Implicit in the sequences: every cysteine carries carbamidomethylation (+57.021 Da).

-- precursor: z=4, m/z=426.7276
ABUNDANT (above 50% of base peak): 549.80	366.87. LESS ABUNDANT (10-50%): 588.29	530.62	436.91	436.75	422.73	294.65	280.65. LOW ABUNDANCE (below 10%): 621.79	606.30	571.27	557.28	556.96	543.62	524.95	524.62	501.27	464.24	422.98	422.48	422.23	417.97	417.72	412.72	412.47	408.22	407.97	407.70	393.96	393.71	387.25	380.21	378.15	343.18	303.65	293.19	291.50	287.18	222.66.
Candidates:
1. GGSGHPLPELADELRR | 99%
Molecular formula: C72H118N24O24
Theoretical neutral mass: 1702.8751 Da
Intensity explained: 77%
Protein's organism: Mus musculus
Measured neutral mass: 1702.881 Da
Order not fixed by the main ion series: S3-H5, P6-L7, A11-D12, L14-R16
Matched peaks: 222.66 is y3(2+), 287.18 is y4(2+), 291.50 is y7(3+), 294.65 is b7-H2O(2+), 303.65 is b7(2+), 343.18 is b8-H2O(2+), 366.87 is y9(3+), 378.15 is b5-H2O, 380.21 is y6(2+), 407.70 is b9-H2O(2+), 412.47 is y15(4+), 412.72 is y15(4+) M+1, 422.23 is p-H2O(4+), 422.48 is p-NH3(4+), 436.75 is y7(2+), 436.91 is y11(3+), 464.24 is b10-H2O(2+), 501.27 is y8(2+), 530.62 is y14(3+), 549.80 is y9(2+), 557.28 is b12-H2O(2+), 588.29 is b7-H2O, 606.30 is b7, 621.79 is b13-H2O(2+)

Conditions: The sample material stems from Mus musculus. Sample details: run type: fraction series; strain: C57BL/6; material: cerebellum; extract: synaptosome fraction; treatment: DSSO cross-linking; fraction: SCX fraction 19. Enzymatic digestion was performed using trypsin. How were the spectra acquired? On LTQ Orbitrap Elite, using CID.